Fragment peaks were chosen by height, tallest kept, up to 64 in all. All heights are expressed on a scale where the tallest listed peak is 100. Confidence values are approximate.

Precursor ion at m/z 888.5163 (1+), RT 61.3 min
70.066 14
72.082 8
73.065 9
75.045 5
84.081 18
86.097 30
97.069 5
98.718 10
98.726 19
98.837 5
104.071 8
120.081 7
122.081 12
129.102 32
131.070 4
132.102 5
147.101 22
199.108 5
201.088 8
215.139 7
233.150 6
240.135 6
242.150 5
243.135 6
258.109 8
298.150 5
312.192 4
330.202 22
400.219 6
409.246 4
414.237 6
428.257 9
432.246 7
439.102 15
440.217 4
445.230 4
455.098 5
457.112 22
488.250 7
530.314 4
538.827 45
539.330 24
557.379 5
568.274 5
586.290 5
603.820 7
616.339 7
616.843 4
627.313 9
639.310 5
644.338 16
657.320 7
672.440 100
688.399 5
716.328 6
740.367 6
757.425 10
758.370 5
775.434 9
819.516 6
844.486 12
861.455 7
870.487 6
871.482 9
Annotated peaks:
ion	m/z
y1	132.102
y6	672.440
b6	644.338
b7	757.425
b6-NH3	627.313
a6	616.339
precursor-NH3	871.482
imm. L/I	86.097
Sequence: TDISARIL
Chance of being right: 90%
PTMs: none | Molecular formula: C38H69N11O13 | Precursor mass error: +1.6 ppm | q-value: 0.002 | Source protein: DNA damage-binding protein 1 (DDB1, Q16531) | Protein's organism: Homo sapiens | Order not shown by the fragments: T1-D2, I3-R6

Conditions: Origin (species): Homo sapiens. Recorded for this sample: strain: HMy2.C1R transfected with HLA-B*40:02; material: B lymphoblastoid cells; extract: HLA class I-bound peptides (W6/32 immunoaffinity, acid elution). The workflow contained no protease digestion step. Spectra from Q Exactive, fragmentation method HCD.